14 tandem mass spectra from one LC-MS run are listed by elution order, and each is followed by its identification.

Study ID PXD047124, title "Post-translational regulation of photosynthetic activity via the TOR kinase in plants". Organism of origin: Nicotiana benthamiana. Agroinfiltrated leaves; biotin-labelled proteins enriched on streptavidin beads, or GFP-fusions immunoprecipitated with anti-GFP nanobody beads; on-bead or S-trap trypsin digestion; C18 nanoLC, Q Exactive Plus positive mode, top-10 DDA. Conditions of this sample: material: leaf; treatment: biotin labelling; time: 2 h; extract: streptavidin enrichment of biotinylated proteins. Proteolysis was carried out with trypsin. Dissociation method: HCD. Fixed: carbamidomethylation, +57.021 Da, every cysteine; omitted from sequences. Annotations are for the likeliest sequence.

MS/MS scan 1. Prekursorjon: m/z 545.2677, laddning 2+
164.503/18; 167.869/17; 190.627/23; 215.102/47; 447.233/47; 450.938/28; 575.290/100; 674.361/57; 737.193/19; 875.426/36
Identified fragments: y4 (447.233), y5 +Q (575.290), y6 +V (674.361), y8 +SN (875.426), b2 +VD (215.102)
Likeliest peptide: VDSNVQSQGR
How sure: highly likely
Alternative assignments: none found
Mods: none | Share of listed intensity explained: 73% | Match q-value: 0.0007

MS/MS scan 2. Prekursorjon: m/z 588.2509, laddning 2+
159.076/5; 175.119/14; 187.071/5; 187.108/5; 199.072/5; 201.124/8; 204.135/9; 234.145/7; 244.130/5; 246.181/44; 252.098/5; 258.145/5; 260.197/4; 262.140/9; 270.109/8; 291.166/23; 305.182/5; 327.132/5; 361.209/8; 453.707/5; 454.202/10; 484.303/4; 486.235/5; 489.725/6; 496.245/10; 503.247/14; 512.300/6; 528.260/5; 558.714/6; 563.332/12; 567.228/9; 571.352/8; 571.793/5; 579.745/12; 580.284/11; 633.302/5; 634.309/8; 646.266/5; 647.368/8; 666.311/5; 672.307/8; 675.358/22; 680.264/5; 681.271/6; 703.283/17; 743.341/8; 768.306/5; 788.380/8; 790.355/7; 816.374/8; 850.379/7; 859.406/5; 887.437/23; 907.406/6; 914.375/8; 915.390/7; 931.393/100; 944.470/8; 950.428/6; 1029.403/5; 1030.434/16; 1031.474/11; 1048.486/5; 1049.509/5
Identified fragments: y2 +DK (262.140), y4 +SF (496.245), y5 +H (633.302), y8++ +GSE (453.707), b2 +(-17.03)-QS (199.072), b3 +A (270.109), b4 +G (327.132), b7 +SEH (680.264), b9 +SF (914.375), b10 +D (1029.403), y2-H2O (244.130), b3-H2O (252.098), precursor-NH3++ (579.745)
Likeliest peptide: (-17.03)-QSAGSEHSFDK
How sure: highly likely
Alternative assignments: none found
Mods: cyclisation to pyroglutamate on the N-terminus | Share of listed intensity explained: 13% | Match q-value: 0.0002

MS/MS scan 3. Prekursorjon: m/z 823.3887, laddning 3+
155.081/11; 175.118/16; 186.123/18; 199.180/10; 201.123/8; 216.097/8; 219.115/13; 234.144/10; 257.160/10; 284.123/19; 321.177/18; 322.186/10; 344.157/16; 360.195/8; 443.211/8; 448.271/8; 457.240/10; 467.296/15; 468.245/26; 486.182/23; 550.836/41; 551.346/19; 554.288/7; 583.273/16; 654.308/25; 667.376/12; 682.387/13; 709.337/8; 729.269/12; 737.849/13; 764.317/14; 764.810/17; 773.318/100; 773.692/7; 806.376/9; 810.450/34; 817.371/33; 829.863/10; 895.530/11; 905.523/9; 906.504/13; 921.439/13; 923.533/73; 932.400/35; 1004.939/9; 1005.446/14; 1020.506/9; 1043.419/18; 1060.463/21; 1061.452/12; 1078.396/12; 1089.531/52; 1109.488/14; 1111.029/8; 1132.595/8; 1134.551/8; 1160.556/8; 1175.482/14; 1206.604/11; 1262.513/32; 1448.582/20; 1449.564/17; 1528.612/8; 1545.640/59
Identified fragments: y2 +SK (234.144), y3 +S (321.177), y4 +F (468.245), y5 +D (583.273), y6 +A (654.308), y7 +Y (817.371), y8 +D (932.400), y9 +Q (1060.463), y10 +D (1175.482), y11 +S (1262.513), y13 +GE (1448.582), y14 +P (1545.640), y14++ (773.318), y15++ +L (829.863), b2 +GK (186.123), b3 +A (257.160), b5 +PI (467.296), b7 +SQ (682.387), b8 +Q (810.450), b9 +L (923.533), y9-NH3 (1043.419), y14-NH3 (1528.612), y14-H2O++ (764.317), y14-NH3++ (764.810), b9-H2O (905.523), b9-NH3 (906.504), b21-NH3++ (1109.488), a9 (895.530), int(PG) (155.081), int(IS) (201.123), int(SQ) (216.097), int(PGE) (284.123), int(SQQ) (344.157), int(ISQQ) (457.240), int(PGESD) (486.182), int(PISQQL) (667.376)
Likeliest peptide: GKAPISQQLPGESDQDYADFSSK
How sure: almost certain
Alternative assignments: none found
Mods: none | Share of listed intensity explained: 68% | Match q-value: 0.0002

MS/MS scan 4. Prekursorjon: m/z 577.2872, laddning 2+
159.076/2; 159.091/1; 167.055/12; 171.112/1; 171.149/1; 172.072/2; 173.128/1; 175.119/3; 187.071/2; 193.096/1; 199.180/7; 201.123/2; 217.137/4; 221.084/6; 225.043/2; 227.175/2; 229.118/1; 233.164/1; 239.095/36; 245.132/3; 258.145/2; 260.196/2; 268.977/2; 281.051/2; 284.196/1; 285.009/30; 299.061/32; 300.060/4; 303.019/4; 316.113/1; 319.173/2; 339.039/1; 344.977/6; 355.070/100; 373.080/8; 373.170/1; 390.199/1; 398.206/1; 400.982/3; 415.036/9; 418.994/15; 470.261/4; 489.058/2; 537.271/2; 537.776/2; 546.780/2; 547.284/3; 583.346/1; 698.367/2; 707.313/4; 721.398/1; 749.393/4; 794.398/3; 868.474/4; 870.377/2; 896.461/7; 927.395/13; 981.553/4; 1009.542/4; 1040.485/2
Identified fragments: y1 +R (175.119), y3 +GS (319.173), y5 +LD (547.284), y6 +C (707.313), y7 +Y (870.377), y8 +G (927.395), y9 +L (1040.485), b2 +LL (227.175), b3 +G (284.196), a2 (199.180)
Likeliest peptide: LLGYCLDGSR
How sure: highly likely
Alternative assignments: none found
Mods: only the fixed ones | Share of listed intensity explained: 10% | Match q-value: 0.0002

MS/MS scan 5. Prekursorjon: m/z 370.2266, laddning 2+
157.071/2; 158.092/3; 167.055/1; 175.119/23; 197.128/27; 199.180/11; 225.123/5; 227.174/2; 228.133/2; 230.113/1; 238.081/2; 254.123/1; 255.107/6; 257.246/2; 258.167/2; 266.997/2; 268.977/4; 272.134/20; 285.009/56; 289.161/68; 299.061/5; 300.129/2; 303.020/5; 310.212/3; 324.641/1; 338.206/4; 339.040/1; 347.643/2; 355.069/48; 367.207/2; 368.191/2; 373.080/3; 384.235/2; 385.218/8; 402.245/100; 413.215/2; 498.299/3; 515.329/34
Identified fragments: y1 +R (175.119), y3 +GG (289.161), y4 +I (402.245), y5 +I (515.329), y5++ (258.167), b2 +(-17.03)-QI (225.123), b3 +I (338.206), y1-NH3 (158.092), y3-NH3 (272.134), y4-H2O (384.235), y4-NH3 (385.218), y5-NH3 (498.299), a2 (197.128), a3 (310.212), int(II-CO) (199.180), int(II) (227.174), int(IGG) (228.133)
Likeliest peptide: (-17.03)-QIIIGGR
How sure: almost certain
Alternative assignments: none found
Mods: cyclisation to pyroglutamate on the N-terminus | Share of listed intensity explained: 68% | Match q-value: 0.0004

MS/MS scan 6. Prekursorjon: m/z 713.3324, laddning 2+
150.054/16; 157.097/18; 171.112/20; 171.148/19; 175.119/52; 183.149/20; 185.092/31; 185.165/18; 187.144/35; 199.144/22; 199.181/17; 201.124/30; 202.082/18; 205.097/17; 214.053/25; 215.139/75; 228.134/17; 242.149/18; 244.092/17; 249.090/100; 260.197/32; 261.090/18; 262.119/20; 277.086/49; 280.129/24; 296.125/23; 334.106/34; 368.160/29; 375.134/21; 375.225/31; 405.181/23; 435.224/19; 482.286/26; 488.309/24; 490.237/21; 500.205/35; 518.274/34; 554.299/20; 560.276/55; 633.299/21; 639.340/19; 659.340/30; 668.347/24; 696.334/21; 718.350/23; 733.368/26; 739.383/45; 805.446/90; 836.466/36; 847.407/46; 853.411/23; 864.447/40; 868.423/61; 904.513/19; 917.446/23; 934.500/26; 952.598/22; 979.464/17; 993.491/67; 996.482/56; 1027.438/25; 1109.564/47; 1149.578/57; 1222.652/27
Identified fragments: y2 +LK (260.197), y3 +D (375.225), y4 +I (488.309), y7 +NFD (864.447), y8 +E (993.491), y10 +GV (1149.578), b2 +M(+15.99)E (277.086), b3 +G (334.106), a2 (249.090)
Likeliest peptide: M(+15.99)EGVENFDIDLK
How sure: almost certain
Alternative assignments: none found
Mods: oxidation on M1 | Share of listed intensity explained: 22% | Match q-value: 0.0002

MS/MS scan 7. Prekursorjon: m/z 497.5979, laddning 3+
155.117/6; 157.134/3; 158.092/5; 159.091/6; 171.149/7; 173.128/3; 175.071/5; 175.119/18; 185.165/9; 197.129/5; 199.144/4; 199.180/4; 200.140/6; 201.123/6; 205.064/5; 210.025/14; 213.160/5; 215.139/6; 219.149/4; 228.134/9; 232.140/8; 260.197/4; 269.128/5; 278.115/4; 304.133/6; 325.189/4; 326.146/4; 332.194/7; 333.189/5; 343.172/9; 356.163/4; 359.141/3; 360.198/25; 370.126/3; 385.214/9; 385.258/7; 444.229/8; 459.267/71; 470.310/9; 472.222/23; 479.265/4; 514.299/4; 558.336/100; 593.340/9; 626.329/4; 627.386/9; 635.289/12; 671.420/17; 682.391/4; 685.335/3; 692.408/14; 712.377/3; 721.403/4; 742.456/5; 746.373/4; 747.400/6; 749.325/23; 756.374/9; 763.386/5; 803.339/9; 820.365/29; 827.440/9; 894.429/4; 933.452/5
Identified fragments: y1 +R (175.119), y2 +G (232.140), y3 +Q (360.198), y4 +V (459.267), y5 +V (558.336), y6 +L (671.420), y7 +A (742.456), b3 +M(+15.99)PN (359.141), b4 +I (472.222), b5 +Y (635.289), b6 +N (749.325), b7 +A (820.365), b8 +L (933.452), y1-NH3 (158.092), y3-NH3 (343.172), b6-CH4SO (685.335), b7-NH3 (803.339), a4 (444.229), int(VV-CO) (171.149), int(LV-CO) (185.165), int(VV) (199.144), int(NI-CO) (200.140), int(LV) (213.160), int(NI) (228.134), int(YN) (278.115), int(PNI) (325.189)
Likeliest peptide: M(+15.99)PNIYNALVVQGR
How sure: almost certain
Alternative assignments: none found
Mods: oxidation on M1 | Share of listed intensity explained: 66% | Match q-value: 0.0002

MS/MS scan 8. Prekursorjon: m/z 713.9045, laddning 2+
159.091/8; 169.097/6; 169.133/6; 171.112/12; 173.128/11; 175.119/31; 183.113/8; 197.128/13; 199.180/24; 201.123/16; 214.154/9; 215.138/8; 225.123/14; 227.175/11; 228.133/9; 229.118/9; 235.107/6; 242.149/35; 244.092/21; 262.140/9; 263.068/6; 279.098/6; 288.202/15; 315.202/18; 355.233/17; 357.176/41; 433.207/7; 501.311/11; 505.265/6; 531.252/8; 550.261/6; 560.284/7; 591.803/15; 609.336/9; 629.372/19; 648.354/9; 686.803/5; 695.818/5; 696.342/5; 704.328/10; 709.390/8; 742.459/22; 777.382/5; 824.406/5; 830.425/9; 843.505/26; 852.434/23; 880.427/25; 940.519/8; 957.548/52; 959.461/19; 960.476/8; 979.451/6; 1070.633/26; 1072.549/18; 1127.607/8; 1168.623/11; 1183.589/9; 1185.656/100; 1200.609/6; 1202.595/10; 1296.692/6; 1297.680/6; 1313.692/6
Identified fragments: y1 +R (175.119), y2 +L (288.202), y4 +NV (501.311), y5 +Q (629.372), y6 +L (742.459), y7 +T (843.505), y8 +N (957.548), y9 +L (1070.633), y10 +D (1185.656), b2 +IQ (242.149), b3 +D (357.176), y8-NH3 (940.519), y10-NH3 (1168.623), y11-NH3 (1296.692), y11-H2O++ (648.354), b2-NH3 (225.123), a2 (214.154), int(TL-H2O) (197.128), int(DL-CO) (201.123), int(TL) (215.138), int(LN) (228.133), int(DL) (229.118), int(QD) (244.092)
Likeliest peptide: IQDLNTLQNVLR
How sure: almost certain
Alternative assignments: none found
Mods: none | Share of listed intensity explained: 56% | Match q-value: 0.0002

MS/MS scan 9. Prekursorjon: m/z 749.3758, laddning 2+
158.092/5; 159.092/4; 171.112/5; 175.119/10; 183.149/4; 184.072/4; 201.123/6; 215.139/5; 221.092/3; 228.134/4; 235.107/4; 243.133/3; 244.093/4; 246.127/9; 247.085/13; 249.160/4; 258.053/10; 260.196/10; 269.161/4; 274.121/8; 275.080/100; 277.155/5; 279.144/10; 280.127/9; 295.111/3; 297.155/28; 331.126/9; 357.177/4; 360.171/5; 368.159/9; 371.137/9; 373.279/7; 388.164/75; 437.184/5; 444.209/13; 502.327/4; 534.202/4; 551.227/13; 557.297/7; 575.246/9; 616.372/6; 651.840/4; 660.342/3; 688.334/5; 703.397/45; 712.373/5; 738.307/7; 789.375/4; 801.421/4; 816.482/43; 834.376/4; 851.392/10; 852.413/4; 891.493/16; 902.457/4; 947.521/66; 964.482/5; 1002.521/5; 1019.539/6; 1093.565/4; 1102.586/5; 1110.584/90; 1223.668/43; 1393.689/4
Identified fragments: y2 +IK (260.196), y3 +I (373.279), y4 +E (502.327), y6 +SN (703.397), y7 +I (816.482), y8 +M (947.521), y9 +Y (1110.584), y10 +L (1223.668), b2 +NC (275.080), b3 +L (388.164), b4 +Y (551.227), y9-NH3 (1093.565), b2-NH3 (258.053), b3-NH3 (371.137), b4-NH3 (534.202), a2 (247.085), a3 (360.171), int(IS) (201.123), int(EI-CO) (215.139), int(EI) (243.133), int(NE) (244.093), int(CL-CO) (246.127), int(LY-CO) (249.160), int(CL) (274.121), int(LY) (277.155), int(YM) (295.111), int(SNE) (331.126), int(NEI) (357.177), int(CLY) (437.184), int(ISNE) (444.209)
Likeliest peptide: NCLYMISNEIIK
How sure: almost certain
Alternative assignments: none found
Mods: only the fixed ones | Share of listed intensity explained: 74% | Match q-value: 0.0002

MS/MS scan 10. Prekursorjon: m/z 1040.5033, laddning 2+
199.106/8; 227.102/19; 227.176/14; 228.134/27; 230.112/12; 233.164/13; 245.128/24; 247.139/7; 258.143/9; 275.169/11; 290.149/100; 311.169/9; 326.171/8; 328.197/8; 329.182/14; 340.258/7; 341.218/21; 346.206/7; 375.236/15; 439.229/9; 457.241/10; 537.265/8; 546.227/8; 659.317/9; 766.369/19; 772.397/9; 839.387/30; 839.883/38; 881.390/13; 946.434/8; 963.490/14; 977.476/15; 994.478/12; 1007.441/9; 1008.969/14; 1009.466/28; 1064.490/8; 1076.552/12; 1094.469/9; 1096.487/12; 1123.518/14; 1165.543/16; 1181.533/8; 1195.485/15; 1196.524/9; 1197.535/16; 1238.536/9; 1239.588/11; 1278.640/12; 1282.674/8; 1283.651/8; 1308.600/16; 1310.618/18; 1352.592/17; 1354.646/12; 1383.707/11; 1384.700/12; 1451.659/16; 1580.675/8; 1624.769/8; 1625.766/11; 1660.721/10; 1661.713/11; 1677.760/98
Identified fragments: y4 (537.265), y6 +TQ (766.369), y7 +D (881.390), y8 +L (994.478), y9 +E (1123.518), y11 +ND (1352.592), y12 +V (1451.659), y14 +PE (1677.760), y14++ (839.387), b3 +AAF (290.149), y2-H2O (258.143), y14-NH3 (1660.721), int(PEV) (326.171), y14++ isotope (839.883), y14-NH3 isotope (1661.713)
Likeliest peptide: AAFIPEVNDELDTQNFEK
How sure: highly likely
Alternative assignments: none found
Mods: none | Share of listed intensity explained: 40% | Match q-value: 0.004

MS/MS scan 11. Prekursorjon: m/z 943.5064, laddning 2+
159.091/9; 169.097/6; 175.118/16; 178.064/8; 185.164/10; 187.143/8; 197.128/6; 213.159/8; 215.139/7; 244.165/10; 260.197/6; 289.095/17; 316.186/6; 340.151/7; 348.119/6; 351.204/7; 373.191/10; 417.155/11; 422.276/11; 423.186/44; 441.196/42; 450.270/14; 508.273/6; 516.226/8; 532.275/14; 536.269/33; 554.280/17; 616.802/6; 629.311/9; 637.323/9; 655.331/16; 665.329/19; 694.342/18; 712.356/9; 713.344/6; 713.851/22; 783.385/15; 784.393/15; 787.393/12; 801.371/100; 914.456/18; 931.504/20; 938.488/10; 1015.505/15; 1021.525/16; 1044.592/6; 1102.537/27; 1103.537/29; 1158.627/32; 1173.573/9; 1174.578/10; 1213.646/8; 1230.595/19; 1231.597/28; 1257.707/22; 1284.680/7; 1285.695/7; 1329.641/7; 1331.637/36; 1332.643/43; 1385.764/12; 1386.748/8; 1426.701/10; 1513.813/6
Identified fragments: y2 +IK (260.197), y8 (931.504), y9 +I (1044.592), y10 +N (1158.627), y11 +V (1257.707), y12 +Q (1385.764), y13 +Q (1513.813), b2 +IV (213.159), b3 +C (373.191), b5 +QQ (629.311), b8-NH3 (938.488), a2 (185.164)
Likeliest peptide: IVCQQVNINSLEEVIK
How sure: highly likely
Alternative assignments: none found
Mods: only the fixed ones | Share of listed intensity explained: 15% | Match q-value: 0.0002

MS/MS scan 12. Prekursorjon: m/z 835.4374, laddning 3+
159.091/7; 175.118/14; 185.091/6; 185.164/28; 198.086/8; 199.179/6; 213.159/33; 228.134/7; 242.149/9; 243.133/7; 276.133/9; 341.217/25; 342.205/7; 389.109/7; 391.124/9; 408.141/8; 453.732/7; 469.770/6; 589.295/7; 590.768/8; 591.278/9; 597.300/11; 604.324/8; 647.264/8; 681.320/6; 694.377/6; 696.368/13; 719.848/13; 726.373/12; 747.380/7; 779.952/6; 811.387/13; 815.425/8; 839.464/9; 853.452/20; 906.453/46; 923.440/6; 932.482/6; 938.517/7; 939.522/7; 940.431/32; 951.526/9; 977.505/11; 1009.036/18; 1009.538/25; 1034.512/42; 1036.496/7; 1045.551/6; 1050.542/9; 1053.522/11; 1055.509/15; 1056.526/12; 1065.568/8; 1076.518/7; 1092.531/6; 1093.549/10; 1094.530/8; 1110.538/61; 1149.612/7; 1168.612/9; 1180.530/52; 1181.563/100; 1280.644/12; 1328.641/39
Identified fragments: y6 (694.377), y8 +PD (906.453), y8++ (453.732), y9 +A (977.505), y10 +G (1034.512), y11 +F (1181.563), y12 +V (1280.644), b2 +VI (213.159), b3 +E (342.205), b8 (726.373), b9 +L (839.464), b10 +V (938.517), y21-H2O++ (1009.036), a2 (185.164), int(VAG) (228.134), int(FGA) (276.133), int(PDYAEA) (647.264), b10 isotope (939.522), y21-H2O++ isotope (1009.538)
Likeliest peptide: VIEAGANALVAGSAVFGAPDYAEAIK
How sure: highly likely
Alternative assignments: none found
Mods: none | Share of listed intensity explained: 41% | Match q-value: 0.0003
Further peaks fit a co-eluting peptide: VLQFAGIEDVFTSSR (2+, m/z 834.93): y1 (175.118), b3 (341.217), y5 (597.300), y6 (696.368), y7 (811.387), y8 (940.431), y9 (1053.522), y10 (1110.538), y12 (1328.641)

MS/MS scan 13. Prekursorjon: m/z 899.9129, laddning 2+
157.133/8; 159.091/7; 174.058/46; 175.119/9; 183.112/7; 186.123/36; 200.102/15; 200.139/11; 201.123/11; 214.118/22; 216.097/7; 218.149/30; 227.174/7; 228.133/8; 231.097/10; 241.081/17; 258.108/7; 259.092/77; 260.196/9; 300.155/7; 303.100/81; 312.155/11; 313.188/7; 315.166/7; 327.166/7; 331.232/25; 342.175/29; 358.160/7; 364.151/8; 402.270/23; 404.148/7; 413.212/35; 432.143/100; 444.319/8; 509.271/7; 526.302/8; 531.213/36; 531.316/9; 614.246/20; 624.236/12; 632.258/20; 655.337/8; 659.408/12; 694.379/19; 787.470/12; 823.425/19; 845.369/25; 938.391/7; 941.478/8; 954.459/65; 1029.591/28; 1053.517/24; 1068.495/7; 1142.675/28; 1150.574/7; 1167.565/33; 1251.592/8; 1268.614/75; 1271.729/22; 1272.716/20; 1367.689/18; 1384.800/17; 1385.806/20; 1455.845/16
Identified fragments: y2 +AK (218.149), y3 +I (331.232), y4 +A (402.270), y5 +E (531.316), y6 +Y (694.379), y7 +E (823.425), y8 +M (954.459), y9 +V (1053.517), y10 +N (1167.565), y11 +T (1268.614), y12 +V (1367.689), b1 +(+42.01)-M (174.058), b2 +E (303.100), b3 +E (432.143), b4 +V (531.213), b5 +T (632.258), b7 +NV (845.369), y2-H2O (200.139), y2-NH3 (201.123), y11-NH3 (1251.592), b5-H2O (614.246), a3 (404.148), int(TN) (216.097), int(EE-CO) (231.097), int(EE-H2O) (241.081), int(EE) (259.092), int(VTN) (315.166), int(EEV) (358.160), int(YEA) (364.151)
Likeliest peptide: (+42.01)-MEEVTNVMEYEAIAK
How sure: almost certain
Alternative assignments: none found
Mods: acetylation on the N-terminus | Share of listed intensity explained: 64% | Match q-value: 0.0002
Further peaks fit a co-eluting peptide: NVQALEIELQSQLALK (2+, m/z 899.01): b2 (214.118), y2 (260.196), b3 (342.175), b4 (413.212), y4 (444.319), b6 (655.337), y6 (659.408), y7 (787.470), y9 (1029.591), y10 (1142.675), y12 (1384.800), y13 (1455.845)

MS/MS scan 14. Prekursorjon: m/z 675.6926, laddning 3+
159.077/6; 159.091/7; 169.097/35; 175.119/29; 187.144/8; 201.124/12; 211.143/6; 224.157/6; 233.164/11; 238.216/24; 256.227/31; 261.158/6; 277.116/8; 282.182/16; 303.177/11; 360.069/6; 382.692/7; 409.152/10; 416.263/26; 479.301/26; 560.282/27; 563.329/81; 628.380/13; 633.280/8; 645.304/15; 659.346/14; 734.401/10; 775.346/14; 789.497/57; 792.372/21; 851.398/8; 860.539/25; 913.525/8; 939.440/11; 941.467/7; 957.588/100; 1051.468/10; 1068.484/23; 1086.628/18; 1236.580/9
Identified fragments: y1 +R (175.119), y2 +Q (303.177), y3 +I (416.263), y4 +F (563.329), y6 +LL (789.497), y7 +A (860.539), y8 +P (957.588), y8++ (479.301), y9 +E (1086.628), b7 (645.304), b8 +F (792.372), b9 +F (939.440), b10 +E (1068.484), b12 +PA (1236.580), b8-NH3 (775.346), b10-NH3 (1051.468), int(PA) (169.097), int(LF-CO) (233.164), int(LF) (261.158), int(FE) (277.116), int(PAL) (282.182), int(M(+15.99)NF) (409.152)
Likeliest peptide: AAAGLM(+15.99)NFFEPALLFIQR
How sure: almost certain
Alternative assignments: none found
Mods: oxidation on M6 | Share of listed intensity explained: 73% | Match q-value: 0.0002